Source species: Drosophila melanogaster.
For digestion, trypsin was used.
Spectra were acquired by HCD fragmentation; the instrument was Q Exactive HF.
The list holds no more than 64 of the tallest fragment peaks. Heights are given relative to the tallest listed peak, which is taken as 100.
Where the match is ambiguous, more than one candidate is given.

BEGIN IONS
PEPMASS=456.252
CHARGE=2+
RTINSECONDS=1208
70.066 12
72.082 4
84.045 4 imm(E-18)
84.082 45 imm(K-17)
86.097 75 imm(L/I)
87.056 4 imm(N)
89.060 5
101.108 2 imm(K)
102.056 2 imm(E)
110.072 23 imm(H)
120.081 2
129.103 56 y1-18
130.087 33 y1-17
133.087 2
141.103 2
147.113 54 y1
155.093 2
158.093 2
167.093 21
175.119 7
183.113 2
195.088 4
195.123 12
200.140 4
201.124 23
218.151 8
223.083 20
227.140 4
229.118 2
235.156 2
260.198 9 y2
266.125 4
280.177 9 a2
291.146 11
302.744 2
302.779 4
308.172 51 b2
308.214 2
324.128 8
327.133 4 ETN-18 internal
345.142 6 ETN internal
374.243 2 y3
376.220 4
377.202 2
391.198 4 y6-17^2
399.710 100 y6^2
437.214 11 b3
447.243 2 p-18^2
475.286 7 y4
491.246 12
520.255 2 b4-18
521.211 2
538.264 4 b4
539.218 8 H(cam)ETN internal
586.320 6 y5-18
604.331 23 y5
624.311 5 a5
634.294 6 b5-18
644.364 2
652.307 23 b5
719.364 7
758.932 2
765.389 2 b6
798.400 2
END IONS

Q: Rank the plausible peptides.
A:
#1 IH(cam)ETNLK: 90%